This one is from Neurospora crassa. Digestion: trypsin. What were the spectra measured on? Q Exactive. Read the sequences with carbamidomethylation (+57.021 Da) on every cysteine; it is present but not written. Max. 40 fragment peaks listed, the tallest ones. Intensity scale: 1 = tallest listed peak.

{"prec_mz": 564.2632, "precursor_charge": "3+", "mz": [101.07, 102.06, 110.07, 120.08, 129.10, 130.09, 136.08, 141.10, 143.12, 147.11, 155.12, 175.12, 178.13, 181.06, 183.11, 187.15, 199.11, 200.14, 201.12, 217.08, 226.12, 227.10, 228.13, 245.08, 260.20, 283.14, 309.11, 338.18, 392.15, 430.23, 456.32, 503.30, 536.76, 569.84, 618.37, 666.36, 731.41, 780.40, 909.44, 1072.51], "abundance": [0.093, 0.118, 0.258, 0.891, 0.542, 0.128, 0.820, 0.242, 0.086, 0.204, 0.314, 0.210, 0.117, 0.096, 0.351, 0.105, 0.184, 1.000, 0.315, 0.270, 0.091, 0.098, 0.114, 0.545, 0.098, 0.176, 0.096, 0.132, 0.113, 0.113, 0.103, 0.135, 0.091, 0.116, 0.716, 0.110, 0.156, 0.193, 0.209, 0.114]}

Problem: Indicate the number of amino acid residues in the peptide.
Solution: 13 residues in total.

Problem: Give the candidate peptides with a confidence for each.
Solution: NIDEFYENYNNKK, secure

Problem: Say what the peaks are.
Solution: a2 at 200.14, imm(F) at 120.08, imm(Y) at 136.08, internal DE at 245.08, y1-H2O at 129.10, internal DE-CO at 217.08, y7 at 909.44, y1 at 147.11, y6 at 780.40, y4 at 503.30, y1-NH3 at 130.09, imm(E) at 102.06, b2 at 228.13, y8 at 1072.51, internal DEF at 392.15, y5 at 666.36, y8 2+ at 536.76

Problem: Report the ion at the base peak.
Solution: Identity of m/z 200.14: a2 - the first 2 residues (NI), charge 1+, minus CO.

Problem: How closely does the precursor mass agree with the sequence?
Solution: The calculated m/z comes out at 564.2618, for an error of +2.5 ppm.